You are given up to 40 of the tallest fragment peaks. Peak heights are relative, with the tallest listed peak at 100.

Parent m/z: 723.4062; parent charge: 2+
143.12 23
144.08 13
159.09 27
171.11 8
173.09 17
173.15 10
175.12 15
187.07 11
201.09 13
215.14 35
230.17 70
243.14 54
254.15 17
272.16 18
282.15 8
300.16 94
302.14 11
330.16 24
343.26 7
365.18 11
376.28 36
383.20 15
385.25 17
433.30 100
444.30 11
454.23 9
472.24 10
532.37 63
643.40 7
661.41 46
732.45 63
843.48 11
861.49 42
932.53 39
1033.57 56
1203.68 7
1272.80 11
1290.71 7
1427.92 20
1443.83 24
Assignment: IEGITAEAEVGK[TMT6plex] (prob. 99%)
PTMs: a TMT 6/10/11-plex tag on K12 | Formula: C60[13C]4H109N14[15N]O22 | Calculated mass: 1444.7976 Da | Precursor mass error: +0.2 ppm | Observed mass: 1444.798 Da
Fragment ions:
376.28 → y1
433.30 → y2
532.37 → y3
661.41 → y4
732.45 → y5
861.49 → y6
932.53 → y7
1033.57 → y8
1203.68 → y10
243.14 → b2
300.16 → b3
643.40 → y4-H2O
843.48 → y6-H2O
282.15 → b3-H2O
215.14 → a2
272.16 → a3
143.12 → int GI-CO
171.11 → int GI
173.09 → int TA
187.07 → int EG
201.09 → int AE
302.14 → int TAE
230.17 → intact tag

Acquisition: Source species: Cupriavidus necator H16. Sample conditions: strain: H16; material: cells. Enzyme: trypsin. Data were collected on Q Exactive. Fragment peaks have been charge-reduced to 1+ wherever their charge could be determined.